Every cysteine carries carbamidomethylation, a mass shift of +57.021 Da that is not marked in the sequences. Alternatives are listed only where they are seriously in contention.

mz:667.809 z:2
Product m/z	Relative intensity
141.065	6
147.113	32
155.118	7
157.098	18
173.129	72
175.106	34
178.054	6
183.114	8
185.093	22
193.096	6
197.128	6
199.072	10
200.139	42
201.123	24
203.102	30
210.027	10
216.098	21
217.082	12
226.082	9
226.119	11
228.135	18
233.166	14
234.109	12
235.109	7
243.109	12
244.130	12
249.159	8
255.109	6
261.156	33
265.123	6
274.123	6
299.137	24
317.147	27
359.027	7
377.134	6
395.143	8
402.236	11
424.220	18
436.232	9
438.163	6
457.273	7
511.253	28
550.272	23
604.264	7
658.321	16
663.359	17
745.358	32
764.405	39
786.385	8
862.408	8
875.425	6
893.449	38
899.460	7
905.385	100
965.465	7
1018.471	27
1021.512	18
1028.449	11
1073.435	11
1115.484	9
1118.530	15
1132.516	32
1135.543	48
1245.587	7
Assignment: TTNICSFSYNK
How sure: 0.99
Chemical formula: C57H87N15O20S; Intensity explained: 49%; Bonds covered: 9 of 10; Order taken from the database: none
Fragment matches: 905.385 = y7; 200.139 = NI-CO internal; 175.106 = a2; 261.156 = y2; 745.358 = y6; 147.113 = y1; 1132.516 = y9; 203.102 = b2; 511.253 = y4; 317.147 = b3; 1018.471 = y8; 299.137 = b3-H2O; 185.093 = b2-H2O; 216.098 = TN internal; 228.135 = NI internal; 424.220 = y3; 658.321 = y5; 244.130 = y2-NH3; 1115.484 = y9-NH3; 235.109 = SF internal; 274.123 = IC internal
Looks chimeric with: TVNQETLNNFR [z=2] - 201.123 = b2; 436.232 = y3; 550.272 = y4; 663.359 = y5; 764.405 = y6; 893.449 = y7; 1021.512 = y8

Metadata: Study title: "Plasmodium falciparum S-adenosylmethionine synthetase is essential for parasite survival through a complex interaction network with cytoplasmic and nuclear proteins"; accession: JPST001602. Sample details: organism: Plasmodium falciparum; strain: NF54; extract: streptavidin pull-down of biotinylated proteins; method: nanoLC-MS/MS Orbitrap Exploris 480 DDA positive mode. The digest was prepared with trypsin. Fragment ions were generated by HCD.